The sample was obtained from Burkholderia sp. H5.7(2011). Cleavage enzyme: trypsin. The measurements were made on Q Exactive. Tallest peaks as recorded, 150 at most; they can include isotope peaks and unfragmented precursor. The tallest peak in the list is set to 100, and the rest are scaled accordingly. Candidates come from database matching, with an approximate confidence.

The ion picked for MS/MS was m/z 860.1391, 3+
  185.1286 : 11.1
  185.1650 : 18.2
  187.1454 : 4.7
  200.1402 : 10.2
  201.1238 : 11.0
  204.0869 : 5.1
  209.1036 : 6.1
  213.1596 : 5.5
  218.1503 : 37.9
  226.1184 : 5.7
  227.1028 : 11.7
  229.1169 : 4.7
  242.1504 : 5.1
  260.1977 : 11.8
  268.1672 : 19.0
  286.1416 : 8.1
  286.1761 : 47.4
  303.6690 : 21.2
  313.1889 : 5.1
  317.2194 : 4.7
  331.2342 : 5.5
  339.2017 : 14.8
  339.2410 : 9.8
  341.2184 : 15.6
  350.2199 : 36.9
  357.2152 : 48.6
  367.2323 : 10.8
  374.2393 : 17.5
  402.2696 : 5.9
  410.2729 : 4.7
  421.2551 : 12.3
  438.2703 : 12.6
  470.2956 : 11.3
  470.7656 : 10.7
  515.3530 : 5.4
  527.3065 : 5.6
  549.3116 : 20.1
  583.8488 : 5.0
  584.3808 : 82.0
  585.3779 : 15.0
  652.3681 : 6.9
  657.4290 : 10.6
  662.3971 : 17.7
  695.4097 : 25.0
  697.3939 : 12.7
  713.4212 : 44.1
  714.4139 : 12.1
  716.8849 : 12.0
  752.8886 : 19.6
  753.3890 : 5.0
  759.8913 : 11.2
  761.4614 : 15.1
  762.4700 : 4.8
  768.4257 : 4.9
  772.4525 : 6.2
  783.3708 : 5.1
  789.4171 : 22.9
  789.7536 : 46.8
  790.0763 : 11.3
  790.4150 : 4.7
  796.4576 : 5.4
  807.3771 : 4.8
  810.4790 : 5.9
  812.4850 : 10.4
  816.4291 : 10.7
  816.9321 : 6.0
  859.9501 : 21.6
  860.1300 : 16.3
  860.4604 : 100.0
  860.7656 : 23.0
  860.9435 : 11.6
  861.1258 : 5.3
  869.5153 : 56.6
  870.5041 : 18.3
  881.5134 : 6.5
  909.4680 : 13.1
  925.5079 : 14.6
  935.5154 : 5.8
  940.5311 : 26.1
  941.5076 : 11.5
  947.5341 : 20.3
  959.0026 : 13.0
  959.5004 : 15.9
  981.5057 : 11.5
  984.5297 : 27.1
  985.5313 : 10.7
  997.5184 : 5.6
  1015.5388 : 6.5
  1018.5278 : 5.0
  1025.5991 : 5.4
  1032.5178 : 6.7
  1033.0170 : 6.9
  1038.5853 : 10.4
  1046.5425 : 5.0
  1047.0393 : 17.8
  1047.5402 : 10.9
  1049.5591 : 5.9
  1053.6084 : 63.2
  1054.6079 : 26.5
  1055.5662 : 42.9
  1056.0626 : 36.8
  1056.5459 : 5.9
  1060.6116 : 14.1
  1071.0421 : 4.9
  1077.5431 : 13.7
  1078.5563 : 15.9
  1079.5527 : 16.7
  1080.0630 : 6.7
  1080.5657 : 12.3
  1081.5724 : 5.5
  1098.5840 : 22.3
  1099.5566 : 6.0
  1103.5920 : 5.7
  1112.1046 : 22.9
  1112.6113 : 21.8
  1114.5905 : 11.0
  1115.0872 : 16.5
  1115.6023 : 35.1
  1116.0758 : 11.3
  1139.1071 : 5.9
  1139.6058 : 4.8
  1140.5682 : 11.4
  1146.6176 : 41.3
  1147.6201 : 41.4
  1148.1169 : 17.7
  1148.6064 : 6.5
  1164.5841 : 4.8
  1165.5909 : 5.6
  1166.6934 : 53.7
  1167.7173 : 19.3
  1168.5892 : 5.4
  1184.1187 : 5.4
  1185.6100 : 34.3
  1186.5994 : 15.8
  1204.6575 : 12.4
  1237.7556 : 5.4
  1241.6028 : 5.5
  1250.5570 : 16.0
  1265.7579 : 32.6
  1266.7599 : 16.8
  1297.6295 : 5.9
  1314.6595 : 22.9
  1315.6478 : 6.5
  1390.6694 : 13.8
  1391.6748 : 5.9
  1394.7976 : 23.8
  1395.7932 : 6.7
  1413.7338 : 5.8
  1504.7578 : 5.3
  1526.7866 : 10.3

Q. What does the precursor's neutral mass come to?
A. 2577.395 Da [(m/z − 1.00728) × 3].

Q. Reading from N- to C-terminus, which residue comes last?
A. Lysine, symbol K.

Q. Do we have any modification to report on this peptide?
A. No, nothing to report.

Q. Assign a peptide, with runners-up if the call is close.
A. VIHAQLVGEIKDEPNYDAALAALK
Confidence: 0.99

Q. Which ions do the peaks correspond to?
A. a2 = 185.1650 | b2 = 213.1596 | y2 = 260.1977 | y3 = 331.2342 | int(QLV) = 341.2184 | b3 = 350.2199 | y4 = 402.2696 | b4 = 421.2551 | y5 = 515.3530 | b5 = 549.3116 | b12 2+ = 652.3681 | y7 = 657.4290 | b6 = 662.3971 | b13 2+ = 716.8849 | y14 2+ = 759.8913 | b7 = 761.4614 | b7 isotope = 762.4700 | y8 = 772.4525 | y22 3+ = 789.4171 | y22 3+ isotope = 789.7536 | y15 2+ = 816.4291 | y15 2+ isotope = 816.9321 | precursor 3+ = 860.1300 | y17 2+ = 909.4680 | y9 = 935.5154 | b9 = 947.5341 | y18 2+ = 959.0026 | y18 2+ isotope = 959.5004 | y19 2+ = 1015.5388 | b19 2+ = 1032.5178 | b19 2+ isotope = 1033.0170 | y10 = 1049.5591 | b10 = 1060.6116 | y20-NH3 2+ = 1071.0421 | y20 2+ = 1079.5527 | y20 2+ isotope = 1080.0630 | y20 2+ 2nd isotope = 1080.5657 | y21 2+ = 1115.0872 | b21-NH3 2+ = 1116.0758 | y11 = 1146.6176 | y11 isotope = 1147.6201 | y13 = 1390.6694 | y13 isotope = 1391.6748